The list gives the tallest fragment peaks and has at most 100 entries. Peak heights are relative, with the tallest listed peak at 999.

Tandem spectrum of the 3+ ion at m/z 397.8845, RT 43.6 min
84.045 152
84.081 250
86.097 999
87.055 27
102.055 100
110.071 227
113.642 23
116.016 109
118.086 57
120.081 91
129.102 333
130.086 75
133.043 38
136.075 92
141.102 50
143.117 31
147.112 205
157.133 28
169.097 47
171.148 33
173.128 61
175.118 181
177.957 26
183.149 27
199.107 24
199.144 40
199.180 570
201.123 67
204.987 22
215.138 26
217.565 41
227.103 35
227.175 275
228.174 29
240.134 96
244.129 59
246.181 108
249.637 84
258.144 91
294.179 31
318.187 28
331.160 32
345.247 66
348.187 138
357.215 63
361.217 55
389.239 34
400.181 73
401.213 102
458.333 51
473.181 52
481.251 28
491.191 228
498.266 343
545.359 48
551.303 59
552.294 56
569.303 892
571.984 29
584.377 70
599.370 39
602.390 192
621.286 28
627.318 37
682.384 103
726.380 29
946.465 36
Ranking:
* KDSC[Carbamidomethyl]VGSLVVK	99%
Modified residues: carbamidomethylation on C4 | Molecular formula: C50H90N14O17S | Calculated mass: 1190.6329 Da | Share of listed intensity explained: 41% | Backbone bonds with an ion: 9 of 10 | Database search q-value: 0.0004 | Protein match: Complement C3 (C3, P01024) | Protein positions: 556-566 | Protein's organism: Homo sapiens | Neutral mass: 1190.632 Da
What each peak is: y1 = 147.112, y2 = 246.181, y3 = 345.247, y3^2+ = 173.128, y4 = 458.333, y5 = 545.359, y6 = 602.390, b2 = 244.129, b3 = 331.160, b4 = 491.191, b9 = 946.465, y1-H2O = 129.102, y1-NH3 = 130.086, y6-H2O = 584.377, b2-NH3 = 227.103, b4-H2O = 473.181, internal GSL-H2O = 240.134, internal GSL = 258.144, internal VGSL = 357.215, imm(K-NH3) = 84.081, imm(L/I) = 86.097, imm(C(cam)) = 133.043

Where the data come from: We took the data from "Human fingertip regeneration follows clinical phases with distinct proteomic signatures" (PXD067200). Sampled organism(s): Homo sapiens. Sample details: material: wound fluid; clinical group: fingertip amputation wound; treatment: silicone finger cap. The protein sample was treated with trypsin for digestion. The spectra were recorded on Q Exactive HF.